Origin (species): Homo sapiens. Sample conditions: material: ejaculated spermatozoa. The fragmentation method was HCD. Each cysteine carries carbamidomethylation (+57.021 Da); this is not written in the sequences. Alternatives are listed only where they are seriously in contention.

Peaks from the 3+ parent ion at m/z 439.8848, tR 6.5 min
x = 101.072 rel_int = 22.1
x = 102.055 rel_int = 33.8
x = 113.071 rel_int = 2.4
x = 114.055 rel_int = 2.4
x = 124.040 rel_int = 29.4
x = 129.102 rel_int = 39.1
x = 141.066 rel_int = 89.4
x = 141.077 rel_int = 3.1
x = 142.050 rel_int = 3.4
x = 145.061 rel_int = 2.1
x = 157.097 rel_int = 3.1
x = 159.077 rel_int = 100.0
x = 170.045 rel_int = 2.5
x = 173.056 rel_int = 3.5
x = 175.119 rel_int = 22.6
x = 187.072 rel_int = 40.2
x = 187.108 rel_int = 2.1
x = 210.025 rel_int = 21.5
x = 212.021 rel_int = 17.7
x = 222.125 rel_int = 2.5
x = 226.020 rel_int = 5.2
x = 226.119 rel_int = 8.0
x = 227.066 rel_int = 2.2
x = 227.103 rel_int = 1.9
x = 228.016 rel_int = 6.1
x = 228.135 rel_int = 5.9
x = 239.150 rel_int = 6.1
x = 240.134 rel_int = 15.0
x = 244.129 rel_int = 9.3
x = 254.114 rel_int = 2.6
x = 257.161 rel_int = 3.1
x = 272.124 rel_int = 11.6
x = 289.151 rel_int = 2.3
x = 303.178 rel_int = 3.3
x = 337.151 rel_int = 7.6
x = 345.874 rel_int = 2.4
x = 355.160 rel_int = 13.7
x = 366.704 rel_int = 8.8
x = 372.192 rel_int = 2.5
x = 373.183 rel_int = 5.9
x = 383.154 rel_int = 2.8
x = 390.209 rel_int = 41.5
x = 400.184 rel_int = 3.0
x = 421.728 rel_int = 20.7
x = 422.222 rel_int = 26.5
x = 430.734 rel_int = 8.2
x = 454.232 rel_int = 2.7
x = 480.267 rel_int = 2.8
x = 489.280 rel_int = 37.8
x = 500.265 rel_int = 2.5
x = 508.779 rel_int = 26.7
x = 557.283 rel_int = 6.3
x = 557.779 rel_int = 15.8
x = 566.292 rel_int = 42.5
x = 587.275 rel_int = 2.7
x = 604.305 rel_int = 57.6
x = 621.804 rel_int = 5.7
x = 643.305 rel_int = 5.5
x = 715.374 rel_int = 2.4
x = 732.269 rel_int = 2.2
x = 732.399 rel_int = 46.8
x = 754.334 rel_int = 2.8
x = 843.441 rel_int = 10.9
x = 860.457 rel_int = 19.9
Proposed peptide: GEN[Deamidated]GVQKDVSQR
Reliability: 0.99
Molecular formula: C52H88N18O22
Calculated mass: 1316.6321 Da
Precursor error: +0.4 ppm
Matched intensity: 71%
Cleavages seen: 10 of 11
Source protein: Semenogelin-1 (SEMG1, P04279)
Residues: 361-372
Observed mass: 1316.633 Da
Order not fixed by the main ion series: G1-E2
Fragment assignments: {"immonium Q": 101.072, "immonium E": 102.055, "int. GV-CO": 129.102, "int. N[Deamidated]G-CO": 145.061, "int. GV": 157.097, "a2": 159.077, "int. N[Deamidated]G": 173.056, "y1": 175.119, "b2": 187.072, "int. VS": 187.108, "int. VQ": 228.135, "int. KD": 244.129, "int. QK": 257.161, "int. N[Deamidated]GV": 272.124, "y2": 303.178, "y6(2+)": 366.704, "y3-NH3": 373.183, "y3": 390.209, "int. N[Deamidated]GVQ": 400.184, "y7-H2O(2+)": 421.728, "y7-NH3(2+)": 422.222, "y7(2+)": 430.734, "y8(2+)": 480.267, "y4": 489.280, "y9-NH3(2+)": 500.265, "y9(2+)": 508.779, "y10-H2O(2+)": 557.283, "y10-NH3(2+)": 557.779, "y10(2+)": 566.292, "y5-NH3": 587.275, "y5": 604.305, "y11-H2O(2+)": 621.804, "y6-NH3": 715.374, "y6": 732.399, "y7": 860.457}